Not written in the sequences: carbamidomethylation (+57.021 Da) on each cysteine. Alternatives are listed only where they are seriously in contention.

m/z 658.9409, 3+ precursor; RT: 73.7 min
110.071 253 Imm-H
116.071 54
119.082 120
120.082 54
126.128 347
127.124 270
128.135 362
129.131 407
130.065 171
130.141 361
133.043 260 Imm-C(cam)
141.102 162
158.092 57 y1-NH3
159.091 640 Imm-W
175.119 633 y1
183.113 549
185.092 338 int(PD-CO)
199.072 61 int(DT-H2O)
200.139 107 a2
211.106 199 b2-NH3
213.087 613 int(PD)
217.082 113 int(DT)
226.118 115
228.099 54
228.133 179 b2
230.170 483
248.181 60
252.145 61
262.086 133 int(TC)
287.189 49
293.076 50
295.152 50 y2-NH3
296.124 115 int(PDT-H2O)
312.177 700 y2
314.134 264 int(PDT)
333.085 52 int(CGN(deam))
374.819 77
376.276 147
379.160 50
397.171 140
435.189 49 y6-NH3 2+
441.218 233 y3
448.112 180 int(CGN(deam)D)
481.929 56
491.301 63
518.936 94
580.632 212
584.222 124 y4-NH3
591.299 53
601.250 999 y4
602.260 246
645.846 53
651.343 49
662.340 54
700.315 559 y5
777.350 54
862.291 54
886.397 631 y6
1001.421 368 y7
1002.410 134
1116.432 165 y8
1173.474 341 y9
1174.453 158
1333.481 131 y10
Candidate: INPDTTCGN(deam)DWVCEHR, 99%
Monoisotopic mass: 1973.7996 Da
Error: +0.6 ppm
Backbone bonds with an ion: 11 of 15
Order not shown by the fragments: I1-N2, P3-T6

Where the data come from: Sample: Homo sapiens. Conditions of this sample: material: induced sputum supernatant. Fragmentation was done with HCD.